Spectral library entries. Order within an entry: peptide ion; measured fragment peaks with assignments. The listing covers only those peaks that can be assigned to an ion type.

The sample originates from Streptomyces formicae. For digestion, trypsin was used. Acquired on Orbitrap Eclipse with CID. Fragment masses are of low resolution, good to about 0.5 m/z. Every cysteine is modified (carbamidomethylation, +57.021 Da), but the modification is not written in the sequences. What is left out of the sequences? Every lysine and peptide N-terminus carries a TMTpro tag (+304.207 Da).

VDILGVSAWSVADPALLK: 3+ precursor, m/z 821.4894
<peaks>
{"mz": 423.27, "int": 19} (y5^2+)
{"mz": 451.36, "int": 100} (y1)
{"mz": 452.28, "int": 10} (y1 M+1)
{"mz": 564.44, "int": 70} (y2)
{"mz": 565.37, "int": 9} (y2 M+1)
{"mz": 609.40, "int": 6} (y9^2+)
{"mz": 623.38, "int": 45} (b9^2+)
{"mz": 632.44, "int": 5} (b3)
{"mz": 657.84, "int": 20} (b10-18^2+)
{"mz": 666.80, "int": 16} (b10^2+)
{"mz": 677.47, "int": 17} (y3)
{"mz": 707.39, "int": 82} (b11-18^2+)
{"mz": 716.38, "int": 12} (b11^2+)
{"mz": 745.50, "int": 11} (b4)
{"mz": 748.55, "int": 7} (y4)
{"mz": 751.96, "int": 62} (b12^2+)
{"mz": 802.52, "int": 4} (b5)
{"mz": 845.53, "int": 95} (y5)
{"mz": 846.56, "int": 20} (y5 M+1)
{"mz": 858.00, "int": 13} (b14^2+)
{"mz": 893.38, "int": 20} (b15^2+)
{"mz": 901.58, "int": 48} (b6)
{"mz": 902.55, "int": 12} (b6 M+1)
{"mz": 949.98, "int": 53} (b16^2+)
{"mz": 960.57, "int": 65} (y6)
{"mz": 961.60, "int": 20} (y6 M+1)
{"mz": 988.55, "int": 5} (b7)
{"mz": 1006.51, "int": 72} (b17^2+)
{"mz": 1031.62, "int": 55} (y7)
{"mz": 1032.62, "int": 21} (y7 M+1)
{"mz": 1059.63, "int": 30} (b8)
{"mz": 1060.63, "int": 8} (b8 M+1)
{"mz": 1130.70, "int": 10} (y8)
{"mz": 1131.64, "int": 5} (y8 M+1)
{"mz": 1217.69, "int": 8} (y9)
{"mz": 1218.67, "int": 5} (y9 M+1)
{"mz": 1245.69, "int": 17} (b9)
{"mz": 1246.69, "int": 10} (b9 M+1)
{"mz": 1617.89, "int": 32} (b13)
{"mz": 1618.88, "int": 18} (b13 M+1)
</peaks>
Reliability: near certain, 99%

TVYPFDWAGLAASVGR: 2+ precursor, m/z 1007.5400
<peaks>
{"mz": 406.28, "int": 15} (b1)
{"mz": 477.31, "int": 3} (a2)
{"mz": 487.44, "int": 5} (b2-18)
{"mz": 505.30, "int": 24} (b2)
{"mz": 560.42, "int": 4} (y6)
{"mz": 650.36, "int": 3} (b3-18)
{"mz": 668.42, "int": 44} (b3)
{"mz": 669.41, "int": 4} (b3 M+1)
{"mz": 673.38, "int": 3} (y7)
{"mz": 730.37, "int": 6} (y8)
{"mz": 801.46, "int": 10} (y9)
{"mz": 987.55, "int": 83} (y10)
{"mz": 988.51, "int": 16} (y10 M+1)
{"mz": 1027.56, "int": 49} (b6)
{"mz": 1028.50, "int": 7} (b6 M+1)
{"mz": 1102.52, "int": 7} (y11)
{"mz": 1213.66, "int": 4} (b7)
{"mz": 1249.69, "int": 4} (y12)
{"mz": 1284.67, "int": 9} (b8)
{"mz": 1285.77, "int": 3} (b8 M+1)
{"mz": 1341.64, "int": 7} (b9)
{"mz": 1346.69, "int": 100} (y13)
{"mz": 1347.69, "int": 26} (y13 M+1)
{"mz": 1454.82, "int": 8} (b10)
{"mz": 1509.76, "int": 51} (y14)
{"mz": 1510.73, "int": 12} (y14 M+1)
{"mz": 1525.71, "int": 4} (b11)
{"mz": 1608.78, "int": 24} (y15)
{"mz": 1609.74, "int": 5} (y15 M+1)
</peaks>
Reliability: near certain, 99%

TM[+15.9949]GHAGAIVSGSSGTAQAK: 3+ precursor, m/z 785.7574
<peaks>
{"mz": 438.18, "int": 8} (b6^2+)
{"mz": 451.26, "int": 39} (y1)
{"mz": 452.22, "int": 4} (y1 M+1)
{"mz": 473.69, "int": 30} (b7^2+)
{"mz": 522.43, "int": 49} (y2)
{"mz": 523.30, "int": 6} (y2 M+1)
{"mz": 530.26, "int": 37} (b8^2+)
{"mz": 579.85, "int": 37} (b9^2+)
{"mz": 614.31, "int": 9} (b10-18^2+)
{"mz": 623.33, "int": 24} (b10^2+)
{"mz": 633.41, "int": 7} (y3-17)
{"mz": 642.83, "int": 9} (b11-18^2+)
{"mz": 650.47, "int": 49} (y3)
{"mz": 651.79, "int": 16} (b11^2+)
{"mz": 686.40, "int": 8} (b12-18^2+)
{"mz": 695.37, "int": 21} (b12^2+)
{"mz": 721.47, "int": 32} (y4)
{"mz": 722.47, "int": 11} (y4 M+1)
{"mz": 729.90, "int": 31} (b13-18^2+)
{"mz": 738.82, "int": 20} (b13^2+)
{"mz": 758.49, "int": 45} (b14-18^2+)
{"mz": 767.78, "int": 100} (b14^2+)
{"mz": 808.91, "int": 13} (b15-18^2+)
{"mz": 817.84, "int": 31} (b15^2+)
{"mz": 822.47, "int": 11} (y5)
{"mz": 823.48, "int": 5} (y5 M+1)
{"mz": 844.42, "int": 26} (b16-18^2+)
{"mz": 853.45, "int": 54} (b16^2+)
{"mz": 879.51, "int": 33} (y6)
{"mz": 880.55, "int": 5} (y6 M+1)
{"mz": 917.42, "int": 57} (b17^2+)
{"mz": 952.97, "int": 69} (b18^2+)
{"mz": 966.59, "int": 23} (y7)
{"mz": 1053.56, "int": 11} (y8)
{"mz": 1059.49, "int": 5} (b8)
{"mz": 1092.58, "int": 6} (y9-18)
{"mz": 1110.59, "int": 21} (y9)
{"mz": 1111.58, "int": 6} (y9 M+1)
{"mz": 1158.53, "int": 9} (b9)
{"mz": 1179.60, "int": 7} (y10-18)
{"mz": 1180.51, "int": 4} (y10-18 M+1)
{"mz": 1197.60, "int": 28} (y10)
{"mz": 1198.62, "int": 13} (y10 M+1)
{"mz": 1278.70, "int": 4} (y11-18)
{"mz": 1296.69, "int": 15} (y11)
{"mz": 1297.63, "int": 5} (y11 M+1)
</peaks>
Reliability: near certain, 99%

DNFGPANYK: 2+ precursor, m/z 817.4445
<peaks>
{"mz": 420.19, "int": 55} (b1)
{"mz": 451.27, "int": 33} (y1)
{"mz": 506.17, "int": 3} (a2)
{"mz": 534.23, "int": 22} (b2)
{"mz": 596.44, "int": 3} (y2-18)
{"mz": 614.39, "int": 45} (y2)
{"mz": 615.33, "int": 6} (y2 M+1)
{"mz": 653.32, "int": 18} (a3)
{"mz": 681.33, "int": 64} (b3)
{"mz": 682.29, "int": 5} (b3 M+1)
{"mz": 728.39, "int": 33} (y3)
{"mz": 738.36, "int": 46} (b4)
{"mz": 799.45, "int": 4} (y4)
{"mz": 808.39, "int": 16} (p-18^2+)
{"mz": 888.41, "int": 4} (b6-18)
{"mz": 896.57, "int": 50} (y5)
{"mz": 906.44, "int": 22} (b6)
{"mz": 935.46, "int": 3} (y6-18)
{"mz": 953.52, "int": 85} (y6)
{"mz": 954.48, "int": 8} (y6 M+1)
{"mz": 1003.37, "int": 3} (b7-17)
{"mz": 1020.45, "int": 48} (b7)
{"mz": 1100.54, "int": 31} (y7)
{"mz": 1101.51, "int": 3} (y7 M+1)
{"mz": 1155.55, "int": 8} (a8)
{"mz": 1166.52, "int": 3} (b8-17)
{"mz": 1183.49, "int": 43} (b8)
{"mz": 1184.58, "int": 5} (b8 M+1)
{"mz": 1197.59, "int": 10} (y8-17)
{"mz": 1198.64, "int": 6} (y8-17 M+1)
{"mz": 1214.65, "int": 100} (y8)
{"mz": 1215.62, "int": 19} (y8 M+1)
</peaks>
Reliability: near certain, 99%

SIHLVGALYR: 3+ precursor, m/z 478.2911
<peaks>
{"mz": 321.84, "int": 100} (b3^2+)
{"mz": 338.29, "int": 2} (y2)
{"mz": 378.38, "int": 81} (b4^2+)
{"mz": 392.24, "int": 3} (b1)
{"mz": 427.75, "int": 30} (b5^2+)
{"mz": 451.38, "int": 14} (y3)
{"mz": 456.31, "int": 13} (b6^2+)
{"mz": 464.81, "int": 7} (y8^2+)
{"mz": 505.37, "int": 30} (b2)
{"mz": 506.33, "int": 4} (b2 M+1)
{"mz": 522.37, "int": 6} (y4)
{"mz": 548.37, "int": 4} (b8^2+)
{"mz": 579.38, "int": 57} (y5)
{"mz": 580.34, "int": 13} (y5 M+1)
{"mz": 629.91, "int": 2} (b9^2+)
{"mz": 642.41, "int": 14} (b3)
{"mz": 643.41, "int": 3} (b3 M+1)
{"mz": 678.47, "int": 51} (y6)
{"mz": 679.43, "int": 13} (y6 M+1)
{"mz": 791.53, "int": 19} (y7)
{"mz": 792.50, "int": 6} (y7 M+1)
</peaks>
Reliability: near certain, 99%